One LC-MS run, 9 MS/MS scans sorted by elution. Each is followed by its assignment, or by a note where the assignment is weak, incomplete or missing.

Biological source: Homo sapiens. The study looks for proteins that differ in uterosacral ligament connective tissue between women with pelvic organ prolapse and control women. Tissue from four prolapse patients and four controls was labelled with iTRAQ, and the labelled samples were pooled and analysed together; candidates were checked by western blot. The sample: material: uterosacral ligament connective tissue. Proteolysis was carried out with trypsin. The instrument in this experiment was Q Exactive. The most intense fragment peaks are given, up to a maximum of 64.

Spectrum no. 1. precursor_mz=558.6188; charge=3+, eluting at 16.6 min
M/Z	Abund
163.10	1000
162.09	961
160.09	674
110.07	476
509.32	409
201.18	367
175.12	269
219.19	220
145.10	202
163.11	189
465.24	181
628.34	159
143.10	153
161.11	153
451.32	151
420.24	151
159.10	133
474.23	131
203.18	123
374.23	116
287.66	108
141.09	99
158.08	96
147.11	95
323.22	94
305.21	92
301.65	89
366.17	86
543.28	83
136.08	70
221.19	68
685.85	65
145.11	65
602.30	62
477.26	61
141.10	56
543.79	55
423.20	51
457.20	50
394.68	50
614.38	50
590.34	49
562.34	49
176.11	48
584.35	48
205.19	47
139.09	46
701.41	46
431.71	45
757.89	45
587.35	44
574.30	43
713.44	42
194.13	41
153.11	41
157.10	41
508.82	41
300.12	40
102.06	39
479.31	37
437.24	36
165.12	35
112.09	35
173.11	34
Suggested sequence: [+304.2054]-C[+57.0215]HEGGQSYK[+304.2054]
Probability: 0.95
Runners-up: none
Cleavages seen: 8 of 8
What each peak is:
102.06,imm. E
110.07,imm. H
136.08,imm. Y
301.65,b2 2+
366.17,b3 2+
394.68,b4 2+
423.20,b5 2+
437.24,a1
451.32,y1
465.24,b1
574.30,a2
602.30,b2
614.38,y2
701.41,y3

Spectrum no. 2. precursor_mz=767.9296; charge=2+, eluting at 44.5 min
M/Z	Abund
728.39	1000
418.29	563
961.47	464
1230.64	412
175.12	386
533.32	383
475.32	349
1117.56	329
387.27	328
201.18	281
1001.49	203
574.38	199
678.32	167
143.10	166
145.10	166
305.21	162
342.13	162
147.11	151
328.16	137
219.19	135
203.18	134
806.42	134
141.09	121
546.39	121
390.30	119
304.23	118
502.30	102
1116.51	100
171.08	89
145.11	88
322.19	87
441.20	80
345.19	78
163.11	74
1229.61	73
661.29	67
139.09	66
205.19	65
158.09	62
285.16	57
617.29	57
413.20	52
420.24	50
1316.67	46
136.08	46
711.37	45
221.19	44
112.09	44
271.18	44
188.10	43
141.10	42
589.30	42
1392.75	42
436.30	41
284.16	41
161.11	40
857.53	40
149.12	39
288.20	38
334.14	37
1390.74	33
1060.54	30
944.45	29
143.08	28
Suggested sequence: [+304.2054]-LGVP[+15.9949]GLP[+15.9949]GYP[+15.9949]GR
Probability: 0.65
Runners-up: other - 0.35
What each peak is:
112.09,imm. R-NH3
136.08,imm. Y
158.09,y1-NH3
175.12,y1
284.16,int. P[+15.9949]GL
328.16,y3-NH3
334.14,int. P[+15.9949]GY
345.19,y3
390.30,a1
418.29,b1
475.32,b2
546.39,a3
574.38,b3
617.29,int. P[+15.9949]GLP[+15.9949]GY
661.29,y6-NH3
678.32,y6
857.53,b6
944.45,y9-NH3
961.47,y9
1060.54,y10
1117.56,y11

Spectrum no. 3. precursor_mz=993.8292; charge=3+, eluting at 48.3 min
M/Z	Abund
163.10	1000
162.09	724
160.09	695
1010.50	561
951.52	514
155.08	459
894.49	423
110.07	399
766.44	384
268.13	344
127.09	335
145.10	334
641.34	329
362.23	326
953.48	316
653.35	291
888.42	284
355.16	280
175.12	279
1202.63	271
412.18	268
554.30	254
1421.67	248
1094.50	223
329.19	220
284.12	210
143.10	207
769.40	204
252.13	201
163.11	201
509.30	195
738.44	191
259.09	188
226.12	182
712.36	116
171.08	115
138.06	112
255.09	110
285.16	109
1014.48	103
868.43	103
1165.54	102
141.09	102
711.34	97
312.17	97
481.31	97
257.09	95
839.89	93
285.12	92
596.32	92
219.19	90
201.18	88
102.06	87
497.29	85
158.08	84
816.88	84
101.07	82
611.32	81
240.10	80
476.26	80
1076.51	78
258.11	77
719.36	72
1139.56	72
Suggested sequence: [+304.2054]-GFTGLQGLPGPPGPSGDQ[+0.9840]GASGPAGPSGPR selected as M+1
Probability: 0.45
Runners-up: [+304.2054]-GFTGLQ[+0.9840]GLPGPPGPSGDQGASGPAGPSGPR selected as M+1 - 0.10; [+304.2054]-GFTGLQGLPGPPGPSGDQGASGPAGPSGPR selected as M+2 - 0.10; other - 0.35
Either deamidation, or the instrument picked a heavier isotope.
What each peak is, assuming the first:
101.07,imm. Q
175.12,y1
312.17,y3-NH3
329.19,y3
362.23,b1
481.31,a2
509.30,b2
641.34,y7
953.48,y11
1010.50,y12

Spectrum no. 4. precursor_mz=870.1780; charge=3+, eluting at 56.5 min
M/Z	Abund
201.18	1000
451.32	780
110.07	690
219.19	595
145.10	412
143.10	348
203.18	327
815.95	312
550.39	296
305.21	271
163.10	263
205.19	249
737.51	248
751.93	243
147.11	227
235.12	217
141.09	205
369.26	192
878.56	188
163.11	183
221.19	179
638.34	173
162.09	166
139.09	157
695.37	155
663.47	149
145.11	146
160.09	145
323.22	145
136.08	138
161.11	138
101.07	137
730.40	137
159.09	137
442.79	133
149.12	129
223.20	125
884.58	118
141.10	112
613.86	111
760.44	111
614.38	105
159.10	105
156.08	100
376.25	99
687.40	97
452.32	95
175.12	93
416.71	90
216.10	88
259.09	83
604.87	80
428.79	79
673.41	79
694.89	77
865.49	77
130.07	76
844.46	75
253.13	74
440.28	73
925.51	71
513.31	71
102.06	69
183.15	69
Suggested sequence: [+304.2054]-K[+304.2054]FPSGTFEQVSQLVK[+304.2054] selected as M+1
Probability: 0.99
Runners-up: none
Cleavages seen: 10 of 14
What each peak is:
101.07,imm. Q
102.06,imm. E
305.21,tag ion
369.26,b1 2+
442.79,b2 2+
451.32,y1
550.39,y2
604.87,b6-H2O 2+
613.86,b6 2+
663.47,y3
687.40,b7 2+
737.51,b1
751.93,b8 2+
815.95,b9 2+
865.49,b10 2+
878.56,y5
884.58,b2

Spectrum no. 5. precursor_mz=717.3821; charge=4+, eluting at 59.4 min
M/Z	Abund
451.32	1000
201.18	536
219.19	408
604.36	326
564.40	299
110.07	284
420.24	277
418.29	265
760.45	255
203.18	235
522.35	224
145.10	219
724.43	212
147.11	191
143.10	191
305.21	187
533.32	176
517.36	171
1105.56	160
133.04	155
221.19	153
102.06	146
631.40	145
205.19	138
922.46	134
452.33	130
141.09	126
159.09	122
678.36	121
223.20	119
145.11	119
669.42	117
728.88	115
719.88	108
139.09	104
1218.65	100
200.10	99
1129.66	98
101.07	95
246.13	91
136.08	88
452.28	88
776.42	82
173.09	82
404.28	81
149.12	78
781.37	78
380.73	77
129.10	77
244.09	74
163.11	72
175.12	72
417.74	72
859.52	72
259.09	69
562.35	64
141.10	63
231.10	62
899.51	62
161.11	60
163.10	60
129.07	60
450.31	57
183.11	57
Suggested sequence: [+304.2054]-DLALSEGDIHTLGC[+57.0215]GVAQC[+57.0215]LK[+304.2054] selected as M+1
Probability: 0.98
Runners-up: none
Cleavages seen: 11 of 20
What each peak is:
101.07,imm. Q
102.06,imm. E
110.07,imm. H
133.04,imm. C(cam)
420.24,b1
451.32,y1
533.32,b2
564.40,y2
604.36,b3
678.36,b10 2+
719.88,b11-H2O 2+
724.43,y3
728.88,b11 2+
776.42,b12-H2O 2+
922.46,b15 2+
1105.56,b8
1218.65,b9

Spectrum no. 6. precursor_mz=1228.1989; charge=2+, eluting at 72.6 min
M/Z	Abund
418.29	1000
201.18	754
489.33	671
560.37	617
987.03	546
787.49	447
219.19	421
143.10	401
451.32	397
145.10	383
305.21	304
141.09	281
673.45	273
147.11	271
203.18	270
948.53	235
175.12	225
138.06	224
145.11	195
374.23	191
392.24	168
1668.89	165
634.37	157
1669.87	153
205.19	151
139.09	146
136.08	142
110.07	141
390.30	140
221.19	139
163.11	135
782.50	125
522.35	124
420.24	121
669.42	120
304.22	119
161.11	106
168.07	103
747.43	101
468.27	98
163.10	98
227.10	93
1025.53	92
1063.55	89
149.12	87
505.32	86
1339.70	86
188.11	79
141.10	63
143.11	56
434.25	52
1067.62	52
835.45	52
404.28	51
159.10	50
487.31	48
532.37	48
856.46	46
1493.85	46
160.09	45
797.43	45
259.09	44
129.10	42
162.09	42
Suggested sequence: [+304.2054]-LAALNPESNTAGLDIFAK[+304.2054] selected as M+2
Probability: 0.98
Runners-up: none
Cleavages seen: 10 of 17
What each peak is:
305.21,tag ion
390.30,a1
418.29,b1
451.32,y1
489.33,b2
505.32,y2-NH3
522.35,y2
532.37,a3
560.37,b3
669.42,y3
673.45,b4
782.50,y4
787.49,b5
1067.62,y7

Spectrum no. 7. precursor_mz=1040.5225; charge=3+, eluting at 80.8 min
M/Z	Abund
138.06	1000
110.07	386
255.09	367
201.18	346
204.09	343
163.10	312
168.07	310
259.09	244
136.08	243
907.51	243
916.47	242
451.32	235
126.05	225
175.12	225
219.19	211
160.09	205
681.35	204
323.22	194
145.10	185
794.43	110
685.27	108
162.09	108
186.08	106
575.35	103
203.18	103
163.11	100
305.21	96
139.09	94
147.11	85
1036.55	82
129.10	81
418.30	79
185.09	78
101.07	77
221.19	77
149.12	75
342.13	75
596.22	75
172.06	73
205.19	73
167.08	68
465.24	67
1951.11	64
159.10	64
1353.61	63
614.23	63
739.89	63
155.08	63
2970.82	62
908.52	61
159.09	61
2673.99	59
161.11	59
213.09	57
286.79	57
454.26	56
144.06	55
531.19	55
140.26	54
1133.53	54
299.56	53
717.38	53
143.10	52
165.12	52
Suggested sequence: [+304.2054]-DFNLLEQTETLGVGYGC[+57.0215]PEDSLISR selected as M+2
Probability: 0.90
Runners-up: none
Cleavages seen: 9 of 24
What each peak is:
101.07,imm. Q
136.08,imm. Y
175.12,y1
305.21,tag ion
575.35,y5
681.35,b3
794.43,b4
907.51,b5
916.47,y8
1036.55,b6
1133.53,y10
1353.61,y12

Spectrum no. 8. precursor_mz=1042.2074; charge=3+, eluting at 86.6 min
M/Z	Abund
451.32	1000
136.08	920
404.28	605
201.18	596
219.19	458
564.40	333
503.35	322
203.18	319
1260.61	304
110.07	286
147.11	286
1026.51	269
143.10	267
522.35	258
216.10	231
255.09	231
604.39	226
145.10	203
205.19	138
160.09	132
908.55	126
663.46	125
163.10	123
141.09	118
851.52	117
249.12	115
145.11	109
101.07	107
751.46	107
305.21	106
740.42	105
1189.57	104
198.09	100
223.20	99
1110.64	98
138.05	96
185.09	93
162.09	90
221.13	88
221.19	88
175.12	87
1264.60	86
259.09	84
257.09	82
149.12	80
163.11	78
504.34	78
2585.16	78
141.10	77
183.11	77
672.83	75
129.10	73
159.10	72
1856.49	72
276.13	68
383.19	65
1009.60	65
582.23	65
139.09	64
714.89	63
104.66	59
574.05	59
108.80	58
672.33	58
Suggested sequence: [+304.2054]-VVTFC[+57.0215]DYAYNTFQVTTGGMVLK[+304.2054] selected as M+2
Probability: 0.80
Runners-up: [+304.2054]-VVTFC[+57.0215]DYAYN[+0.9840]TFQVTTGGMVLK[+304.2054] selected as M+1 - 0.10
Either deamidation, or the instrument picked a heavier isotope.
What each peak is, assuming the first:
101.07,imm. Q
136.08,imm. Y
198.09,int. NT-H2O
216.10,int. NT
221.13,int. TF-CO
249.12,int. TF
276.13,int. FQ
305.21,tag ion
404.28,b1
451.32,y1
503.35,b2
564.40,y2
604.39,b3
663.46,y3
751.46,b4
851.52,y5
908.55,y6
1009.60,y7
1026.51,b6
1110.64,y8
1189.57,b7
1260.61,b8

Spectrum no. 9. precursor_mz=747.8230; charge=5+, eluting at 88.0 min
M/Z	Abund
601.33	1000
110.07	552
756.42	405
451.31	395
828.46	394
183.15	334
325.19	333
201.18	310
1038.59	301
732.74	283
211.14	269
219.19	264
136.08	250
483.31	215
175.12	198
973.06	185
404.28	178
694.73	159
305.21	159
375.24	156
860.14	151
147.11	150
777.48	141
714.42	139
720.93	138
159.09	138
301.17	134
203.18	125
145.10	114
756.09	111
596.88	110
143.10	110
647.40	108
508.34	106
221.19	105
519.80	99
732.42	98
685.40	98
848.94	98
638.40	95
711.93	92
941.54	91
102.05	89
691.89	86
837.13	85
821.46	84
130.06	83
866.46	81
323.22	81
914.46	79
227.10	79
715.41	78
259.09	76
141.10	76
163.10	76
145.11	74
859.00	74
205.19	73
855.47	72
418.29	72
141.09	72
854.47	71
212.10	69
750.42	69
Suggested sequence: [+304.2054]-K[+304.2054]LN[+0.9840]NLTFLYLDHNALESVPLNLPESLR selected as M+2
Probability: 0.80
Runners-up: [+304.2054]-K[+304.2054]LNN[+0.9840]LTFLYLDHNALESVPLNLPESLR selected as M+2 - 0.10
What each peak is, assuming the first:
102.05,imm. E
110.07,imm. H
136.08,imm. Y
175.12,y1
183.15,int. PL-CO
211.14,int. PL
227.10,int. PE
301.17,y5 2+
325.19,int. PLN
375.24,y3
483.31,b3 2+
519.80,y9 2+
596.88,b5 2+
601.33,y5
638.40,b6-H2O 2+
647.40,b6 2+
694.73,b12 3+
711.93,b7-H2O 2+
714.42,y6
720.93,b7 2+
732.74,b13 3+
756.42,b14 3+
777.48,b8 2+
828.46,y7
837.13,b16 3+
859.00,b9 2+
941.54,y8
973.06,b11 2+
1038.59,y9